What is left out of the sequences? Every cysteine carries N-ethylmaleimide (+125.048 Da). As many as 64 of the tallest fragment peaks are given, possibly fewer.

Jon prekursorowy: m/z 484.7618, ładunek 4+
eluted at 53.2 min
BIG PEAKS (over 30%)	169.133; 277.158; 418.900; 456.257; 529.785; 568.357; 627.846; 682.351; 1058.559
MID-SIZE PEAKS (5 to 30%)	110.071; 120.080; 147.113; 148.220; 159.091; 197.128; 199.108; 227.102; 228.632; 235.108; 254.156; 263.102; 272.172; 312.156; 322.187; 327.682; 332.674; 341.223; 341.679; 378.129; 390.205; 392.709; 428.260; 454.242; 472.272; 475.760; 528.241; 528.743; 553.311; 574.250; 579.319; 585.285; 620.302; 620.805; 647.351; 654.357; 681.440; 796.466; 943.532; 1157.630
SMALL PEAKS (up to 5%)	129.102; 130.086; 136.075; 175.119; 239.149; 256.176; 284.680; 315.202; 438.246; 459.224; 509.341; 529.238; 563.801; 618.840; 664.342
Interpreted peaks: y1 (147.113), y3 (315.202), y5 (568.357), y5^2 (284.680), y6 (681.440), y6^2 (341.223), y7 (796.466), y8 (943.532), y8^2 (472.272), y9 (1058.559), y9^2 (529.785), y10 (1157.630), y10^2 (579.319), y11^2 (627.846), y11^3 (418.900), b2 (256.176), b4 (456.257), b4^2 (228.632), b5 (553.311), b5^2 (277.158), b6 (682.351), b6^2 (341.679), b7^2 (390.205), y1-H2O (129.102), y1-NH3 (130.086), y11-H2O^2 (618.840), b2-NH3 (239.149), b2-NH3^2 (120.080), b4-H2O (438.246), b6-H2O (664.342), b6-H2O^2 (332.674), a4 (428.260), a6 (654.357), internal PV-CO (169.133), internal PV (197.128), internal EP-CO (199.108), internal EP (227.102), internal DF-CO (235.108), internal DF (263.102), internal PVD (312.156), internal DFD (378.129), internal RAEP (454.242), internal PVDF (459.224), internal PVDFD (574.250)
Plausible peptides:
1. VRAEPEPVDFDLPRPAK (confidence 99%)
Modifications: none
Explained intensity: 87%
Backbone bonds with an ion: 12 of 16
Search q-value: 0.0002

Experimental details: The study's record names Yarrowia lipolytica and Rhodotorula toruloides. Proteolysis: trypsin. The experiment used HCD for fragmentation.